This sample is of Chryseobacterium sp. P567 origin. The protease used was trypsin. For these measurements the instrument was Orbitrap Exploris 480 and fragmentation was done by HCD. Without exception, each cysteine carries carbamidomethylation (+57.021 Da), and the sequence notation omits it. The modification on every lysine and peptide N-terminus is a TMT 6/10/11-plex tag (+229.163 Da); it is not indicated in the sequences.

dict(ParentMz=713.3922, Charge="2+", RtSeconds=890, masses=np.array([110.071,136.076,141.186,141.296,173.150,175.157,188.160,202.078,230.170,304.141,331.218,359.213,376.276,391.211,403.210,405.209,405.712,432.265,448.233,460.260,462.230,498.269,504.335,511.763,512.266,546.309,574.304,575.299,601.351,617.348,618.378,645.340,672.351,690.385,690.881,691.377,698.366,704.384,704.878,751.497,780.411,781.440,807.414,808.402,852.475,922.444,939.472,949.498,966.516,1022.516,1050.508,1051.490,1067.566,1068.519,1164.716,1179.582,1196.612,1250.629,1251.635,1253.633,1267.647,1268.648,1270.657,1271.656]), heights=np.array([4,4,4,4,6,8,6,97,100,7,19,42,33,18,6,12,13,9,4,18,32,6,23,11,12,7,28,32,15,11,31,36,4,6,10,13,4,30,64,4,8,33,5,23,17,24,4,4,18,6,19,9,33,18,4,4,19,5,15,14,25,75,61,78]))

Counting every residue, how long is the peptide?
8 residues long.

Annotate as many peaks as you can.
y1 at 376.276; y2 at 504.335; y3 at 618.378; y4 at 781.440; y5 at 852.475; y6 at 966.516; y7 at 1067.566; b1 at 359.213; b2 at 460.260; b3 at 574.304; b4 at 645.340; b5 at 808.402; b6 at 922.444; b7 at 1050.508; y3-NH3 at 601.351; y6-NH3 at 949.498; a1 at 331.218; a2 at 432.265; a3 at 546.309; a4 at 617.348; a5 at 780.411; a7 at 1022.516; parent-H2O++ at 704.384; parent-NH3++ at 704.878; imm Y at 136.076; whole tag at 230.170

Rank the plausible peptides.
ETNAYNQK
Certainty: 0.99

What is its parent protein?
Uncharacterized protein (EG352_19655, A0A1Z3W8G5, Chryseobacterium indologenes), residues 2 to 9 (shared; other genes: 2).

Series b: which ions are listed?
b1, b2, b3, b4, b5, b6 and b7.

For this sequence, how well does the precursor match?
Taking 713.3905 as the calculated m/z, the error equals +2.3 ppm.

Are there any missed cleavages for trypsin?
Zero missed sites.